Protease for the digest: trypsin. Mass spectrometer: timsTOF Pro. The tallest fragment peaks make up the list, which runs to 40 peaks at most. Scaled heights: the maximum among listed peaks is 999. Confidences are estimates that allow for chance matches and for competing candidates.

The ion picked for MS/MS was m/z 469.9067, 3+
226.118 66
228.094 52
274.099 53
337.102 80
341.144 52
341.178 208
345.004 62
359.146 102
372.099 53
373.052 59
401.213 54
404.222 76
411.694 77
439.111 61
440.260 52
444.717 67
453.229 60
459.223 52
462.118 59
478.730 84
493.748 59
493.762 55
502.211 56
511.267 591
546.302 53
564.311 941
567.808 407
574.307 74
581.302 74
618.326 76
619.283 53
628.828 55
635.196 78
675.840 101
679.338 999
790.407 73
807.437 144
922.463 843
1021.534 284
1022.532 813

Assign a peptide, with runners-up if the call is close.
1. GDTIVDKDEFIR (confidence 99%)

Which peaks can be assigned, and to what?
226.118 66 n/a
228.094 52 n/a
274.099 53 b3
337.102 80 n/a
341.144 52 n/a
341.178 208 n/a
345.004 62 n/a
359.146 102 n/a
372.099 53 n/a
373.052 59 n/a
401.213 54 n/a
404.222 76 y6++
411.694 77 n/a
439.111 61 n/a
440.260 52 n/a
444.717 67 n/a
453.229 60 y7-NH3++
459.223 52 n/a
462.118 59 n/a
478.730 84 n/a
493.748 59 n/a
493.762 55 n/a
502.211 56 n/a
511.267 591 y8++
546.302 53 y4-H2O
564.311 941 y4
567.808 407 y9++
574.307 74 n/a
581.302 74 n/a
618.326 76 y10++
619.283 53 n/a
628.828 55 n/a
635.196 78 n/a
675.840 101 y11++
679.338 999 y5
790.407 73 y6-NH3
807.437 144 y6
922.463 843 y7
1021.534 284 y8
1022.532 813 n/a